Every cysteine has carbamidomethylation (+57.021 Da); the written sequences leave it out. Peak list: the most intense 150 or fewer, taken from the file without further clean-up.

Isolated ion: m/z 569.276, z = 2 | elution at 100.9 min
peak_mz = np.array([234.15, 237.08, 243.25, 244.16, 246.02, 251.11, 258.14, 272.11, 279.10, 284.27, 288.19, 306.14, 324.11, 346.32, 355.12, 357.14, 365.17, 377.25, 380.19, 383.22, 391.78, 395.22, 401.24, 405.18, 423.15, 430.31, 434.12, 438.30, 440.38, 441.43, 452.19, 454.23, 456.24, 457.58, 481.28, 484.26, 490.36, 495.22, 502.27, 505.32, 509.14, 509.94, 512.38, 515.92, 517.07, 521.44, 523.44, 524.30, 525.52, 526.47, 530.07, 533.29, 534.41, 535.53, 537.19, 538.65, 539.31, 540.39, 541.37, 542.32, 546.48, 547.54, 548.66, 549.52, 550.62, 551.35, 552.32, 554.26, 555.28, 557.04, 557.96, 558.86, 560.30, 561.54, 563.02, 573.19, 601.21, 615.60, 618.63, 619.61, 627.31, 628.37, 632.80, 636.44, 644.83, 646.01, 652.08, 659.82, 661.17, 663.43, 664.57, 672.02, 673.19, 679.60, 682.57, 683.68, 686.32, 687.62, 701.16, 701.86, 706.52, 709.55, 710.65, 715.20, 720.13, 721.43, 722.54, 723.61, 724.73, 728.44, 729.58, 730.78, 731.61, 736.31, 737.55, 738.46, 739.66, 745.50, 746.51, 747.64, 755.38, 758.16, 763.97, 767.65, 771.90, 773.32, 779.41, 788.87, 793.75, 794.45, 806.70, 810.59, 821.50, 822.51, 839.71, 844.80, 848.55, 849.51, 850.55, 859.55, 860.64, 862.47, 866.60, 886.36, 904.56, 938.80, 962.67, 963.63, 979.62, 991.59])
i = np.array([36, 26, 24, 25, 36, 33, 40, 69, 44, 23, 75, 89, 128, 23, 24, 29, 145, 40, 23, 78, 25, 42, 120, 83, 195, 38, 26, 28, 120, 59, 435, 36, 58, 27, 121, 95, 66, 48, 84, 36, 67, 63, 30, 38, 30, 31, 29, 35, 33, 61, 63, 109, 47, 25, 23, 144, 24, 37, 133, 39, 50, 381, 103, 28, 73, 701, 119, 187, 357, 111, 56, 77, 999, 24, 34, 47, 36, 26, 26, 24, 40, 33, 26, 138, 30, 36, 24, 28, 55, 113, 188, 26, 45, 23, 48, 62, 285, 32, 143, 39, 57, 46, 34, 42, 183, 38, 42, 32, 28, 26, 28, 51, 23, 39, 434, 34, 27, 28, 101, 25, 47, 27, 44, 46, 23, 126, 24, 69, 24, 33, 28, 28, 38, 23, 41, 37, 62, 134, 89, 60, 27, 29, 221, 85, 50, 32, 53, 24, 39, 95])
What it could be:
#1 (carb)-DIETALSMSK - 80%
Measured neutral mass: 1136.537 Da
Interpreted peaks:
| m/z | ion |
|---|---|
| 234.15 | y2 |
| 365.17 | y3 |
| 452.19 | y4 |
| 636.44 | y6 |
| 737.55 | y7 |
| 866.60 | y8 |
| 272.11 | b2 |
| 401.24 | b3 |
| 502.27 | b4 |
| 573.19 | b5 |
| 686.32 | b6 |
| 773.32 | b7 |
| 991.59 | b9 |
| 849.51 | y8-NH3 |
| 383.22 | b3-H2O |
| 484.26 | b4-H2O |
| 555.28 | b5-H2O |
| 886.36 | b8-H2O |
| 244.16 | a2 |
| 560.30 | precursor-H2O^2+ |
| 738.46 | y7 isotope |
| 850.55 | y8-NH3 isotope |

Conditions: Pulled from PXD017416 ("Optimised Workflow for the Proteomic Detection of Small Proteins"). Sampled organism(s): Bacillus subtilis subsp. subtilis str. 168. Sample conditions: strain: 168 trp+; material: cells; extract: Lys-C digest; method: LTQ Orbitrap Elite, CID. The technique used to fragment the peptides was CID. Fragments were measured at unit resolution, so match them within 0.5 m/z.